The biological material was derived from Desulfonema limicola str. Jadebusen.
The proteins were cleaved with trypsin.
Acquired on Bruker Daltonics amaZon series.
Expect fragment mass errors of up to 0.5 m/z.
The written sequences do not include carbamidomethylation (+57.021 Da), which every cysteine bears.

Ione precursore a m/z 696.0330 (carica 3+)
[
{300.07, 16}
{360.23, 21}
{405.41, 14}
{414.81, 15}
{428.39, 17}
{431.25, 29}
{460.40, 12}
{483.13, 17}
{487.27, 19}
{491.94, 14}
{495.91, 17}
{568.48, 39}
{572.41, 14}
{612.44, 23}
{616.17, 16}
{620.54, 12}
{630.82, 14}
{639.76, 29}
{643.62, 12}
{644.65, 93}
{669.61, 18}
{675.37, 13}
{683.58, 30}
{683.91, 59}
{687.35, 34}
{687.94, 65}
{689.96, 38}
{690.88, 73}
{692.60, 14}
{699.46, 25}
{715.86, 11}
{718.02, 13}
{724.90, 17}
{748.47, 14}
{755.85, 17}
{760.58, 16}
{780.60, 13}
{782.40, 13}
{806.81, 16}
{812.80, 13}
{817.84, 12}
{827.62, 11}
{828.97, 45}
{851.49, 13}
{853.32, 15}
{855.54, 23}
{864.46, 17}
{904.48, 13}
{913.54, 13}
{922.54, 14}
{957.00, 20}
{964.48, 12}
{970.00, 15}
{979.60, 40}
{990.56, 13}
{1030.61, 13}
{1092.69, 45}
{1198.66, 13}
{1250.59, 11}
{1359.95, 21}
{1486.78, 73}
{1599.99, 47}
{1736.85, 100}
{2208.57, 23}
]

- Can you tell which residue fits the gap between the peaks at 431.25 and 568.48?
  For a gap of 137.23, the match is histidine (H), with residue mass 137.06.

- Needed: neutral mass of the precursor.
  2085.077 Da, i.e. (m/z − 1.00728) × 3.

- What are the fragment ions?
  1736.85: y15; 644.65: b11²⁺; 1486.78: y13; 1599.99: y14; 568.48: y5; 689.96: p-H2O³⁺; 687.35: y12²⁺; 431.25: y4; 699.46: y6; 855.54: y8; 360.23: y3; 487.27: b4; 495.91: b8²⁺; 428.39: y8²⁺; 630.82: y11²⁺; 572.41: a5; 990.56: b8; 827.62: b7

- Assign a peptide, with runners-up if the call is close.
  (-17.03)-QTHHLINYIQGVMHAGQR
How sure: 99%

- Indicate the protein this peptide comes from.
  CO-methylating acetyl-CoA synthase (cdhC, A0A975B8J2), residues 414 to 431.

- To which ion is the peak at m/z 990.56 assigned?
  The peak at m/z 990.56 belongs to b8, i.e. the first 8 residues (QTHHLINY), charge 1+.

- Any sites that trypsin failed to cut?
  The peptide contains none.

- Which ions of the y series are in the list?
  y3, y4, y5, y6, y8, y11, y12, y13, y14 and y15.